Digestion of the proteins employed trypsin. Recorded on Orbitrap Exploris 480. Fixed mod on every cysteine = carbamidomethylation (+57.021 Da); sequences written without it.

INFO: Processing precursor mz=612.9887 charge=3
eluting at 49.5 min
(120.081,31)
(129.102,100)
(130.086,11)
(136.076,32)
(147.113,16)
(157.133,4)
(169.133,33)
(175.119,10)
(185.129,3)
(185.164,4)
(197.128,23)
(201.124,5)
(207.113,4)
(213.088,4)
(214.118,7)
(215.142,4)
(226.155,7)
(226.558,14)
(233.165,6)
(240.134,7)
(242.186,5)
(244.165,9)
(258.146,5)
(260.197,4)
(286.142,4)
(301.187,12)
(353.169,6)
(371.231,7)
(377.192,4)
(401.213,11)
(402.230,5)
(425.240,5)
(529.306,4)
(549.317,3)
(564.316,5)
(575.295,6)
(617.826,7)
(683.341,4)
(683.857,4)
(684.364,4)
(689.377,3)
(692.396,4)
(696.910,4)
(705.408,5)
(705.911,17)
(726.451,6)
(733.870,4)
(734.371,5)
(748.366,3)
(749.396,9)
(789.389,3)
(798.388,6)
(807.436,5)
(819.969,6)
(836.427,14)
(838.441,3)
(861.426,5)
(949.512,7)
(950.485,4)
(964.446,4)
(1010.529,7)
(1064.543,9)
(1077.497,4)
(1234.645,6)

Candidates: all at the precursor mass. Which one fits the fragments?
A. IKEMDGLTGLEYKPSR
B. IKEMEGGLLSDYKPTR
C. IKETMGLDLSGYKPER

Candidate C, IKETMGLDLSGYKPER.

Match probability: 0.99
What each peak is: imm(Y) at 136.08 | y1 at 175.12 | internal LSG-18 at 240.13 | b2 at 242.19 | internal LSG at 258.15 | internal GLD at 286.14 | b3 at 371.23 | y3 at 401.21 | y4 at 529.31 | y15^3 at 575.30 | y11^2 at 617.83 | y12^2 at 683.34 | y13^2 at 733.87 | y13^2+i at 734.37 | y6 at 749.40 | y14-18^2 at 789.39 | y14^2 at 798.39 | y7 at 836.43 | y8 at 949.51 | y9 at 1064.54 | y11 at 1234.65